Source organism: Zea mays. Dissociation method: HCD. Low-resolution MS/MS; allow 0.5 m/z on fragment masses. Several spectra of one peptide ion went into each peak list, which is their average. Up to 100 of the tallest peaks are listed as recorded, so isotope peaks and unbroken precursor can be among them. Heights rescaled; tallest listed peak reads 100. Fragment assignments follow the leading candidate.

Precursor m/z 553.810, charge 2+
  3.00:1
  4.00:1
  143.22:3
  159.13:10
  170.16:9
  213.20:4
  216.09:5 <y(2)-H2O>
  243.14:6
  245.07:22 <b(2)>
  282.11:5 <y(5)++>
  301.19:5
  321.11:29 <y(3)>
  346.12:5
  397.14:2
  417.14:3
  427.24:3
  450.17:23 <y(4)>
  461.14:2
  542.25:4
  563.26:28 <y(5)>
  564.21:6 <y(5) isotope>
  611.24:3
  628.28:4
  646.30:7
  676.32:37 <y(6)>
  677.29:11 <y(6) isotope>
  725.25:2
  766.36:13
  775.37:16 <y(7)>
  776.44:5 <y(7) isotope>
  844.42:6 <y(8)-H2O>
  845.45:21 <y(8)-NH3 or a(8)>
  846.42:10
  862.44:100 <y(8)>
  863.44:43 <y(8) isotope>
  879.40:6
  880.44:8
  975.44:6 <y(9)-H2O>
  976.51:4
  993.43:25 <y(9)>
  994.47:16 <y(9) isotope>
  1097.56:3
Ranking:
- IMSVLLESSK (0.99)
Bond coverage: 7 of 9; Order not shown by the fragments: S8-K10